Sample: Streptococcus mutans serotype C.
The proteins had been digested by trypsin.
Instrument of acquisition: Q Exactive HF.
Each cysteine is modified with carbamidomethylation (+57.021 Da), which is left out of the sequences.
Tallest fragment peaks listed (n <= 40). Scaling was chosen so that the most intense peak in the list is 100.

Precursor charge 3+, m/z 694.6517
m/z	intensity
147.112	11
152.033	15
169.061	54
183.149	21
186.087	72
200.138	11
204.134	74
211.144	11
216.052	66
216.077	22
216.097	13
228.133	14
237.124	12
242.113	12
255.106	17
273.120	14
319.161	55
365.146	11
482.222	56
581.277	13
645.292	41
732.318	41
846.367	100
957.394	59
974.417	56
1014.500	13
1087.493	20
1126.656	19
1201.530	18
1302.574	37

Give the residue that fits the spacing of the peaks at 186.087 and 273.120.
Between the peaks lies a gap of 87.033, matching serine (S), for which the residue mass is 87.032.

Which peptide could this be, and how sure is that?
GQSATATYTNLQNSYYN[Deamidated]GK
Conf.: 0.99

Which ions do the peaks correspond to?
147.11 = y1 +K, 204.13 = y2 +G, 319.16 = y3 +N[Deamidated], 482.22 = y4 +Y, 645.29 = y5 +Y, 732.32 = y6 +S, 846.37 = y7 +N, 974.42 = y8 +Q, 1087.49 = y9 +L, 1201.53 = y10 +N, 1302.57 = y11 +T, 186.09 = b2 +GQ, 273.12 = b3 +S, 957.39 = y8-NH3, 169.06 = b2-NH3, 255.11 = b3-H2O, 200.14 = internal-NL-CO, 216.10 = internal-QS, 228.13 = internal-NL, 365.15 = internal-NSY

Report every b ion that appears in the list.
b2 and b3.

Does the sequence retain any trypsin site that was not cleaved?
Missed sites: 0.